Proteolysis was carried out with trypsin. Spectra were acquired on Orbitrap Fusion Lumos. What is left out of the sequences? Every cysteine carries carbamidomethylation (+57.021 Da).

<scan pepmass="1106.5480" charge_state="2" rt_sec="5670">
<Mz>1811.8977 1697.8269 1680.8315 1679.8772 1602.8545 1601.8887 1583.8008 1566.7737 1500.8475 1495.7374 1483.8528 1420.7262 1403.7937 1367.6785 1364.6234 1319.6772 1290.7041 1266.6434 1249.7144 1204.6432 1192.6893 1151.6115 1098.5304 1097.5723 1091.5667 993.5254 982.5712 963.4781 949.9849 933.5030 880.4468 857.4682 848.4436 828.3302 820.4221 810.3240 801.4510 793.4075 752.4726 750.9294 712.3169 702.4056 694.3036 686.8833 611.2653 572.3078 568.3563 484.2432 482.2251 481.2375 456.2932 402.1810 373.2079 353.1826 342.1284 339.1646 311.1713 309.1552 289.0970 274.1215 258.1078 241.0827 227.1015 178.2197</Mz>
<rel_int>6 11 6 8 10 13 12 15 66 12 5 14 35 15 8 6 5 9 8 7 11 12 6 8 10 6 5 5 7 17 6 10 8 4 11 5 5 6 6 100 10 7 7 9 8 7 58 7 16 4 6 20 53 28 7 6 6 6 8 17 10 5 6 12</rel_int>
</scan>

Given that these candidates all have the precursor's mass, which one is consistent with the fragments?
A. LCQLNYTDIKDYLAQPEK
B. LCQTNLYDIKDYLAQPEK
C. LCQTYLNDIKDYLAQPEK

The answer is A, LCQLNYTDIKDYLAQPEK. Matches (b and y ions) = 12 for A, 9 for B and 9 for C.

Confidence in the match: 99%
Assignments:
ion	m/z
b2	274.12
y3	373.21
b3	402.18
y4-NH3	484.24
y5	572.31
y7	848.44
y8	963.48
y9	1091.57
y10	1204.64
y11	1319.68
y12	1420.73
y13-NH3	1566.77
y13	1583.80
y14-NH3	1680.83
y14	1697.83